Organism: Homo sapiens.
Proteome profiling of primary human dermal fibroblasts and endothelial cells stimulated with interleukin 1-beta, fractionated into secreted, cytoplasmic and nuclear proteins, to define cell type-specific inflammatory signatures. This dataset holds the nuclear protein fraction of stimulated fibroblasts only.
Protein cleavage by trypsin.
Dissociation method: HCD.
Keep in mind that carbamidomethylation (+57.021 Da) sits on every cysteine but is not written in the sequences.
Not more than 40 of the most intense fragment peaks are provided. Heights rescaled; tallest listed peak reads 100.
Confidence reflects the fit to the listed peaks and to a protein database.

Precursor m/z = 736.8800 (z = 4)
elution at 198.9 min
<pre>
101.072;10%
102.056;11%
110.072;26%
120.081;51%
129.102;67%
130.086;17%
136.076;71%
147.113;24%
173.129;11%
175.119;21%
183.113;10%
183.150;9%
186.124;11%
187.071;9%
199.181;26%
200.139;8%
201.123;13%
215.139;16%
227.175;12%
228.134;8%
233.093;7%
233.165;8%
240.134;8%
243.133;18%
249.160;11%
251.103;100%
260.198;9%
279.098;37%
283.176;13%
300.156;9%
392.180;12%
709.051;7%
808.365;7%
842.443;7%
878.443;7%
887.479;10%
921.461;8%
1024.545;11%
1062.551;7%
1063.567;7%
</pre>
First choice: DYILEGEPGKVSN[Deamidated]LQYLHSYLTYIK (weak, 50%) or DYILEGEPGKVSNLQ[Deamidated]YLHSYLTYIK (very weak, 35%) or something unlisted (very weak, 15%)
The site of the modification is ambiguous.
Protein match: Signal recognition particle subunit SRP68 (SRP68, Q9UHB9)
Explained peaks (first sequence): [(251.103, "a2"), (136.076, "Imm-Y"), (129.102, "y1-H2O"), (279.098, "b2"), (110.072, "Imm-H"), (199.181, "internal IL-CO"), (147.113, "y1"), (243.133, "internal LE"), (130.086, "y1-NH3"), (215.139, "internal LT"), (283.176, "internal PGK"), (227.175, "internal IL"), (392.180, "b3"), (102.056, "Imm-E"), (1024.545, "y8"), (186.124, "internal GK"), (887.479, "y7"), (101.072, "Imm-Q"), (187.071, "internal EG"), (300.156, "internal LEG"), (260.198, "y2"), (709.051, "y18+++")]